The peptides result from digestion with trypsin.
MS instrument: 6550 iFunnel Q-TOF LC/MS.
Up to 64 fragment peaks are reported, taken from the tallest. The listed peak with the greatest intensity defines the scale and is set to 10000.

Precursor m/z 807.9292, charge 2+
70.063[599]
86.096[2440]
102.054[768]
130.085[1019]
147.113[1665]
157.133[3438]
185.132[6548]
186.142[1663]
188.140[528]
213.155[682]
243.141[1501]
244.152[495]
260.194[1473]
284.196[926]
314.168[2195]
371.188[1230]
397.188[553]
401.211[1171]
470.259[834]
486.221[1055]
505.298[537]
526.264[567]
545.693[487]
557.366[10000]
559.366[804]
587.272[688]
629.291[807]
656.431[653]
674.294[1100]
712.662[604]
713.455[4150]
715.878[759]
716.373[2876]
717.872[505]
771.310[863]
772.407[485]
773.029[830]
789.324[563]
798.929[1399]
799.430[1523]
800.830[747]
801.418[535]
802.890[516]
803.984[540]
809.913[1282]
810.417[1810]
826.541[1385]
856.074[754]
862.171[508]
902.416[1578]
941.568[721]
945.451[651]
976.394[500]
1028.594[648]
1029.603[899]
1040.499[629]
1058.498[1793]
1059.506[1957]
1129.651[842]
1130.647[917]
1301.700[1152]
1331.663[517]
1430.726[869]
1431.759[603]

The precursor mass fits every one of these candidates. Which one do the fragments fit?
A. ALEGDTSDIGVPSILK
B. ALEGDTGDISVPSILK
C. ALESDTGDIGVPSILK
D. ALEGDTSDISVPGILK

Answer: A, ALEGDTSDIGVPSILK. In terms of matched b and y ions, the counts are 22 for A, 16 for B, 17 for C and 19 for D.

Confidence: very strong, 99%
Labelled peaks:
557.366 → y5
185.132 → b2
713.455 → y7
157.133 → a2
86.096 → Imm-L/I
314.168 → b3
1059.506 → b11 isotope
1058.498 → b11
147.113 → y1
902.416 → b9
799.430 → precursor-NH3++
260.194 → y2
798.929 → precursor-H2O++
826.541 → y8
371.188 → b4
1301.700 → y13
674.294 → b7
486.221 → b5
130.085 → y1-NH3
1130.647 → y11 isotope
1430.726 → y14
771.310 → b8-H2O
1129.651 → y11
102.054 → Imm-E
715.878 → y14++
941.568 → y9
587.272 → b6
656.431 → y6
1028.594 → y10
1040.499 → b11-H2O
70.063 → Imm-P
789.324 → b8
772.407 → y15++